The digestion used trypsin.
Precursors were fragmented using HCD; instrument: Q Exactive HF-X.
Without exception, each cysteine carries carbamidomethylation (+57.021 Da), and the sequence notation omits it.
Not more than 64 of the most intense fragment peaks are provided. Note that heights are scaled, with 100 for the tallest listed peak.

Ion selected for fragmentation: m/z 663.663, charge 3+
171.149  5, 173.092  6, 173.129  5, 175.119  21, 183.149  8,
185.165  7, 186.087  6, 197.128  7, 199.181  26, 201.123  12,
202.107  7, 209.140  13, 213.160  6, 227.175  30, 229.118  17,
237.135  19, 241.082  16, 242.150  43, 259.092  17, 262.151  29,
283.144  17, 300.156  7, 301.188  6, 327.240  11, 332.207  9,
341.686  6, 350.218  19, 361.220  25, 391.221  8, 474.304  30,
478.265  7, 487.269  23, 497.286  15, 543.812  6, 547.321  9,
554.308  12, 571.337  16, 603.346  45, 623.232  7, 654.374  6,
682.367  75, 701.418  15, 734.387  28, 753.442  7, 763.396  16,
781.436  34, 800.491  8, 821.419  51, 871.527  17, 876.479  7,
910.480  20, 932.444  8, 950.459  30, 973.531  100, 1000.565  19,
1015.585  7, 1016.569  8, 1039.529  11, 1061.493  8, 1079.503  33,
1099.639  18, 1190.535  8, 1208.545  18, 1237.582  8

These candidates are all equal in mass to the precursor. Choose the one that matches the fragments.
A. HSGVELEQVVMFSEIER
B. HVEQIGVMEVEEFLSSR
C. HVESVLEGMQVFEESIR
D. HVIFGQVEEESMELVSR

Candidate D, HVIFGQVEEESMELVSR. A count of matched b and y ions gives 1 for A, 4 for B, 2 for C and 20 for D.

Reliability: 99%
Peak identities: 175.119 -> y1, 262.151 -> y2, 361.220 -> y3, 474.304 -> y4, 603.346 -> y5, 734.387 -> y6, 821.419 -> y7, 950.459 -> y8, 1079.503 -> y9, 1208.545 -> y10, 237.135 -> b2, 350.218 -> b3, 497.286 -> b4, 554.308 -> b5, 682.367 -> b6, 341.686 -> b6^2+, 781.436 -> b7, 391.221 -> b7^2+, 910.480 -> b8, 1039.529 -> b9, 932.444 -> y8-H2O, 1061.493 -> y9-H2O, 1190.535 -> y10-H2O, 332.207 -> b3-H2O, 1237.582 -> b11-H2O, 209.140 -> a2, 654.374 -> a6, 753.442 -> a7, 185.165 -> internal VI-CO, 186.087 -> internal GQ, 201.123 -> internal VE-CO, 213.160 -> internal VI, 229.118 -> internal VE, 241.082 -> internal EE-H2O, 259.092 -> internal EE
Likely co-fragmented peptide: AGLLPLTDGTTLR, 2+, precursor 664.38. Ions: 242.150 -> b3, 547.321 -> y5, 763.396 -> y7, 876.479 -> y8, 973.531 -> y9